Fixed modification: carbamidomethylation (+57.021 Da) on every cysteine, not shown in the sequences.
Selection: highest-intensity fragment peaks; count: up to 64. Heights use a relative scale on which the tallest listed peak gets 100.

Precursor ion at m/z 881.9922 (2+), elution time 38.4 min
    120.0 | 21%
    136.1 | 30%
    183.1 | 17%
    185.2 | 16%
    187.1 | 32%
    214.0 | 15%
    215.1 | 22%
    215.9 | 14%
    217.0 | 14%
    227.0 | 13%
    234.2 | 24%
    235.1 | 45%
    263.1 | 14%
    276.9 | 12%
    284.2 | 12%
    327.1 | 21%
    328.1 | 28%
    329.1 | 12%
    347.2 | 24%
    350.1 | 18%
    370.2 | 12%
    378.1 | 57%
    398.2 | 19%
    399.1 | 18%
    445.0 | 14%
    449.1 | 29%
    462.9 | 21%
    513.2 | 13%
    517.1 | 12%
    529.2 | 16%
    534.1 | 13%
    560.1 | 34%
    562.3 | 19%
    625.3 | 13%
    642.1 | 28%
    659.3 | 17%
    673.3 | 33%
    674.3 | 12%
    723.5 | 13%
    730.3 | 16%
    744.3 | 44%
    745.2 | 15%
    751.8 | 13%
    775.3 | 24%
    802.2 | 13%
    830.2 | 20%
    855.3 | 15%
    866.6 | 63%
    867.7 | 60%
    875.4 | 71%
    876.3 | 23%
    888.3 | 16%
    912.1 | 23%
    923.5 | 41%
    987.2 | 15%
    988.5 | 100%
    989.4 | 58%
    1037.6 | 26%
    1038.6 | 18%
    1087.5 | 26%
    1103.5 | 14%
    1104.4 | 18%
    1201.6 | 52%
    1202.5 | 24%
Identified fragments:
ion	m/z
y2	234.2
y3	347.2
y5	560.1
y6	673.3
y7	744.3
y8	875.4
y9	988.5
y10	1087.5
y11	1201.6
b2	263.1
b3	378.1
b4	449.1
b5	562.3
b7	775.3
b8	888.3
y2-NH3	217.0
b6-NH3	659.3
a2	235.1
a3	350.1
imm Y	136.1
y6 isotope	674.3
y7 isotope	745.2
y8 isotope	876.3
y9 isotope	989.4
y11 isotope	1202.5
Putative peptide: VYDALNVLMAINVISK - confident
Theoretical neutral mass: 1761.9699 Da
Mass error: -0.0 ppm
Matched intensity: 51%
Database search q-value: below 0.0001
Neutral mass: 1761.970 Da
Residues whose order the peaks leave open: V1-Y2, N12-V13, S15-K16

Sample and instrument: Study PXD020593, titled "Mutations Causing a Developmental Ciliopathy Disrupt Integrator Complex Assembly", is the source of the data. Species listed for the study: Drosophila melanogaster and Homo sapiens. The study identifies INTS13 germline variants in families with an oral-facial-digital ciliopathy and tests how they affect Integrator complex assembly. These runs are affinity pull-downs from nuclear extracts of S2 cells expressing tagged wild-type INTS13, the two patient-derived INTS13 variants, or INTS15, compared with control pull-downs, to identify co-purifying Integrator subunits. Recorded for this sample: strain: S2. For digestion, trypsin was used. Mass spectrometer used: Orbitrap Fusion. Low-resolution MS/MS; allow 0.5 m/z on fragment masses.